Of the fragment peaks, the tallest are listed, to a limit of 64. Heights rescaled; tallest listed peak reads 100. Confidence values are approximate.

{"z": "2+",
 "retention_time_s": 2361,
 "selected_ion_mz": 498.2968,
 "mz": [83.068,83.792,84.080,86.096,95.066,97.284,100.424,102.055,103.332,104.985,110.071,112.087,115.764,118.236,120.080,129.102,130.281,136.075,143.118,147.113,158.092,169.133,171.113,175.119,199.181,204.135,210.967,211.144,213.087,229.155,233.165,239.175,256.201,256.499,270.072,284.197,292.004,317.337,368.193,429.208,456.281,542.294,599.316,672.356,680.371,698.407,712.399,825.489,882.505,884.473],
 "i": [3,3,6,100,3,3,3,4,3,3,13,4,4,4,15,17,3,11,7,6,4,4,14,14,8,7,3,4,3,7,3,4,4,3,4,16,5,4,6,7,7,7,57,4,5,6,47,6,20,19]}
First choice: IGIIGLN(-17.03)GAGK
Confidence in the match: 70%
Peaks accounted for: 86.096 immonium L/I, 599.316 y7, 712.399 y8, 882.505 y10, 129.102 y1-H2O, 284.197 b3, 171.113 b2, 204.135 y2, 542.294 y6, 143.118 a2, 429.208 y5, 147.113 y1, 84.080 immonium K-NH3, 825.489 y9, 256.201 a3

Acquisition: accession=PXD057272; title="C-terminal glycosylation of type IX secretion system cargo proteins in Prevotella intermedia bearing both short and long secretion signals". The biological material was derived from Prevotella intermedia ATCC 25611 = DSM 20706. Experimental condition: strain: ATCC 25611; medium: brain-heart infusion and tryptic soy broth with hemin, vitamin K and cysteine; time: 24 h growth. The protease used was trypsin. Acquired on Orbitrap Fusion Lumos.